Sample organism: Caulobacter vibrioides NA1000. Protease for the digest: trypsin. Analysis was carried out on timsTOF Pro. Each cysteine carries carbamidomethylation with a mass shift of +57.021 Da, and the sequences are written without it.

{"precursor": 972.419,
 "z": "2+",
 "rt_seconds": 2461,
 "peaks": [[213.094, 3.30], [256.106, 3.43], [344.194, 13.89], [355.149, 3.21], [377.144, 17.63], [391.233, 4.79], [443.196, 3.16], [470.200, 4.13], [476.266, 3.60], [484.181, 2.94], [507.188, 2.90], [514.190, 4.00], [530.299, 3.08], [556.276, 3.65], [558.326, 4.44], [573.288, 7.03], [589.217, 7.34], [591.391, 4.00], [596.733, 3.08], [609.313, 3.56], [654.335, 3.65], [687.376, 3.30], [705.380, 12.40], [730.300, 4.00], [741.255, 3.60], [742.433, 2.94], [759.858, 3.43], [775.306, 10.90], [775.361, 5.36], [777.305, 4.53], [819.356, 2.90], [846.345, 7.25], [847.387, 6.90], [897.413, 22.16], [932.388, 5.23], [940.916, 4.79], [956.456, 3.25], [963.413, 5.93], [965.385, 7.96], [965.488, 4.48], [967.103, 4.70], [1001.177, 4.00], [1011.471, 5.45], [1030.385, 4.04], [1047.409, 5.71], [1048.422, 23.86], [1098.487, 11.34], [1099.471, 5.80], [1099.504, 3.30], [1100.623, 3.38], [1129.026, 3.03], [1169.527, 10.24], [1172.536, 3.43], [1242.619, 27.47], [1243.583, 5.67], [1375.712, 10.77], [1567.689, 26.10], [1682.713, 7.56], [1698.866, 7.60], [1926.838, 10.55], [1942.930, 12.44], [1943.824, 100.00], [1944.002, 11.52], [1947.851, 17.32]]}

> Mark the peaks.
y3 (391.23) | y7 (897.41) | y8 (1011.47) | y9 (1098.49) | y10 (1169.53) | y13 (1567.69) | y14 (1682.71) | b3 (377.14) | b5 (589.22) | b6 (775.31) | b7 (846.35) | b9 (1047.41) | b9-NH3 (1030.39) | precursor-H2O++ (963.41) | precursor (1943.82) | internal-PDWA (470.20) | internal-PM(+15.99)FD (507.19) | internal-DPDW (514.19)

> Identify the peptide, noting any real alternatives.
FNDPDWASNPM(+15.99)FDLMK (confidence 0.95)

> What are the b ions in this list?
b3, b5, b6, b7 and b9.

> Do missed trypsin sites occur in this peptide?
No site was missed.